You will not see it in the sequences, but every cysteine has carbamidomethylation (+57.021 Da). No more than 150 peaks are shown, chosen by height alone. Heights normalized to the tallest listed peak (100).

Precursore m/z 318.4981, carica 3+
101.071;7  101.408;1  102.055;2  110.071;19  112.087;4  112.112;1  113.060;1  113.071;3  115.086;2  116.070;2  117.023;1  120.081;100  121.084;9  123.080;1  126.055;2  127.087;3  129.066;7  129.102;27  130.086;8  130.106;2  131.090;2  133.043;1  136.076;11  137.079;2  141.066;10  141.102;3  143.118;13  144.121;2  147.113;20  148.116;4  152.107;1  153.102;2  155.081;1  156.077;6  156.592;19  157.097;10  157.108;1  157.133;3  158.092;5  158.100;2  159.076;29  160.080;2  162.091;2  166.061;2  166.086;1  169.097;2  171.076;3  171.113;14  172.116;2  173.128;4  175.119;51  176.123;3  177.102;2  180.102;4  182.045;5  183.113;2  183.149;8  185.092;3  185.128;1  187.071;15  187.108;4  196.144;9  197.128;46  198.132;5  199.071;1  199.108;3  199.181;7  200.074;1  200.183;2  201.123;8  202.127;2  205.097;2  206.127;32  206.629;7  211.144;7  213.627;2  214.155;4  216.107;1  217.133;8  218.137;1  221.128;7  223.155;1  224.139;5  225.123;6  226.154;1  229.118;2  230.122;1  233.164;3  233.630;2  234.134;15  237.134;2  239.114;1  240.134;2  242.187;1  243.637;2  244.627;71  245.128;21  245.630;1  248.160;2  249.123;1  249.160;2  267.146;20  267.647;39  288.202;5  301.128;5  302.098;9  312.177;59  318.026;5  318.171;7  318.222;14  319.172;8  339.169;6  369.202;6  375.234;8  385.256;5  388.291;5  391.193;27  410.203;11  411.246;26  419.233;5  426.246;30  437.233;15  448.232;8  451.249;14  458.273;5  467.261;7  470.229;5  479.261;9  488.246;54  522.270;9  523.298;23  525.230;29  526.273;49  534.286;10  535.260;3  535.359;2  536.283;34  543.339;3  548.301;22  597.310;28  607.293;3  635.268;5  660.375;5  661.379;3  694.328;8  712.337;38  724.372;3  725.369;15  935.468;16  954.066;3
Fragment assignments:
y(1) 175.119
y(2) 312.177
y(2)^2+ 156.592
y(3) 411.246
y(3)^2+ 206.127
y(4) 526.273
y(5) 597.310
y(6) 712.337
y(1)-H2O 157.108
y(1)-NH3 158.092
y(6)-H2O 694.328
b(2)-H2O 224.139
b(2)-NH3 225.123
b(3)-H2O 339.169
b(4)-H2O 410.203
b(5)-H2O 525.230
a(1) 101.071
a(2) 214.155
int(DAD) 302.098
immonium H 110.071
immonium R-NH3 112.087
y(1) isotope 176.123
y(3)^2+ isotope 206.629
Candidate: QLDADVHR - confident
Elemental formula: C39H64N14O14; Theoretical neutral mass: 952.4726 Da; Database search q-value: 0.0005; Residues whose order the peaks leave open: Q1-L2

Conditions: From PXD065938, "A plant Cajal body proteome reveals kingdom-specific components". organism=Nicotiana benthamiana. Formaldehyde-fixed leaves; FANS then FAPS of CoilinA-GFP particles, ultracentrifugation; or TurboID biotin labelling with streptavidin enrichment. SDS-PAGE in-gel digestion, C18 StageTips; nanoLC-MS/MS on Exploris 480 (top20 HCD) or Q Exactive HF (top7). Conditions of this sample: material: leaf nuclear fractions and isolated Cajal bodies; extract: fluorescence-activated sorted nuclei and particles, crosslink reversed; method: label-free, Orbitrap Exploris 480, top20 HCD; pooled peak list. The peptides result from digestion with trypsin. Multiply charged fragments may be listed at their singly charged m/z, since the data were charge-deconvoluted.